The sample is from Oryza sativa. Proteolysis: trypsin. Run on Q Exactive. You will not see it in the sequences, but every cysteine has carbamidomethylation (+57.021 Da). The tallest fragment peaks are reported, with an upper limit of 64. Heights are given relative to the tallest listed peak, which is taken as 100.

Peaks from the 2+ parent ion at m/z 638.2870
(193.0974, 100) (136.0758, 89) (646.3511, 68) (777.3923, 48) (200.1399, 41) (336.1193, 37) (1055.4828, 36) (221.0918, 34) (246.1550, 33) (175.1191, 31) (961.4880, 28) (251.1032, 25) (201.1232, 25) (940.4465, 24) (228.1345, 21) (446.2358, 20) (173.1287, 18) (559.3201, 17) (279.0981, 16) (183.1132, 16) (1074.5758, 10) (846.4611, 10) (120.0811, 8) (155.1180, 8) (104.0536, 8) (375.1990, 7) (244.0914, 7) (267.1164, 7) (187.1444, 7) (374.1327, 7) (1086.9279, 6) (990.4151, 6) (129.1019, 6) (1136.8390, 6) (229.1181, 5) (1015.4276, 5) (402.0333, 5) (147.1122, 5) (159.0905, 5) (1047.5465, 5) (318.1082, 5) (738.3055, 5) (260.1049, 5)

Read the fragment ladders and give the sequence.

At charge 2+, a precursor m/z of 638.2870 gives a neutral mass of 1274.559 Da.

The y ladder begins at 19.018 (water plus a proton) and is read from the C-terminus:
y1 175.1191: +156.1013 = R
y2 246.1550: +71.0359 = A
y3 375.1990: +129.0440 = E
y4 446.2358: +71.0368 = A
y5 559.3201: +113.0843 = L/I
y6 646.3511: +87.0310 = S
y7 777.3923: +131.0412 = M
y9 1055.4828: +278.0905 = perhaps D + Y, or F + M, or M + M(+15.99) (order unknown)
Beyond the last y ion, up to the whole peptide (MH+): 220.08 = perhaps G + Y (order unknown)

b series, read from the N-terminus, beginning at a proton (1.007):
b2 221.0918: +220.0845 = perhaps G + Y (order unknown)
b3 336.1193: +115.0275 = D

Between the cleavages of b 336.1193 and y 777.3923, by the precursor mass: 163.06 = Y

Partial sequence: <gap 220.0845>DYMSLAEAR. Each L may be isoleucine.

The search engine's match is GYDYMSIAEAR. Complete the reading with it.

220.0845 = GY (calculated 220.085)
The whole peptide comes to 1274.560 Da, against 1274.559 measured.

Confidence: confident, 99%
Assigned peaks: 193.0974 a2, 136.0758 Imm-Y, 646.3511 y6, 777.3923 y7, 336.1193 b3, 1055.4828 y9, 221.0918 b2, 246.1550 y2, 175.1191 y1, 251.1032 internal-YD-CO, 201.1232 internal-SI, 446.2358 y4, 173.1287 internal-SI-CO, 559.3201 y5, 279.0981 internal-YD, 183.1132 internal-SI-H2O, 104.0536 Imm-M, 375.1990 y3, 318.1082 b3-H2O